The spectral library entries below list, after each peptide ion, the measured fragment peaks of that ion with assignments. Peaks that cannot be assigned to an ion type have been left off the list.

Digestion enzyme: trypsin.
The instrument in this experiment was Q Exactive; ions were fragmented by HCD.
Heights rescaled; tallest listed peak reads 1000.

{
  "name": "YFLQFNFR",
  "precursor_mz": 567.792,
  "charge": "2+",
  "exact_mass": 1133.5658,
  "data": [[971.5093, 52, "y7+"], [824.4403, 331, "y6+"], [807.4149, 17, "y6-NH3+"], [711.3563, 208, "y5+"], [694.3289, 69, "y5-NH3+"], [583.2984, 208, "y4+"], [436.2302, 56, "y3+"], [419.2037, 34, "y3-NH3+"], [389.2174, 16, "int(FLQ)"], [322.1868, 35, "y2+"], [311.1386, 220, "b2+"], [305.1603, 38, "y2-NH3+"], [283.1438, 705, "a2+"], [262.1187, 25, "int(FN)"], [261.1594, 22, "int(FL)"], [242.1497, 75, "int(LQ)"], [234.1234, 15, "int(FN-CO)"], [233.1647, 63, "int(FL-CO)"], [175.1188, 138, "y1+"], [158.0922, 34, "y1-NH3+"], [136.0756, 1000, "immonium Y"], [120.0809, 578, "immonium F"], [112.0871, 20, "immonium R-NH3"], [101.0713, 48, "immonium Q"], [87.0558, 14, "immonium N"], [86.0969, 463, "immonium L/I"], [84.0449, 54, "immonium Q-NH3"]]
}
Match probability: 0.99